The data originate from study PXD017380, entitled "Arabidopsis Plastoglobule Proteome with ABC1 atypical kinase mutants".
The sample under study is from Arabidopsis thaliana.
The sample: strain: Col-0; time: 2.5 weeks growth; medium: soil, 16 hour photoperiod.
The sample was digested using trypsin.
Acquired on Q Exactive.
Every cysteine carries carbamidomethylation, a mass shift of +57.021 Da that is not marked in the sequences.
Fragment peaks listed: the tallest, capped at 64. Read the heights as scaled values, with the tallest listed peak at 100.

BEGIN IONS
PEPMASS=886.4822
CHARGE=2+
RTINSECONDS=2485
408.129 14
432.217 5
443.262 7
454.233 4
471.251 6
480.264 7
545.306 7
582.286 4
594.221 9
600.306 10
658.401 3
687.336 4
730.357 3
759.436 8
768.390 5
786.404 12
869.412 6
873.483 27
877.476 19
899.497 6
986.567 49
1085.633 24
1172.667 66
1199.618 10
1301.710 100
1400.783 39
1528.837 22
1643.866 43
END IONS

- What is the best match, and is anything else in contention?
  KDQVESVINTIIEGAR
Certainty: almost certain

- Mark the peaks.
  432.217 -> y4+; 443.262 -> a4+; 454.233 -> b4-NH3+; 471.251 -> b4+; 545.306 -> y5+; 582.286 -> b5-H2O+; 600.306 -> b5+; 658.401 -> y6+; 687.336 -> b6+; 759.436 -> y7+; 768.390 -> b7-H2O+; 786.404 -> b7+; 873.483 -> y8+; 877.476 -> p-H2O++; 899.497 -> b8+; 986.567 -> y9+; 1085.633 -> y10+; 1172.667 -> y11+; 1301.710 -> y12+; 1400.783 -> y13+; 1528.837 -> y14+; 1643.866 -> y15+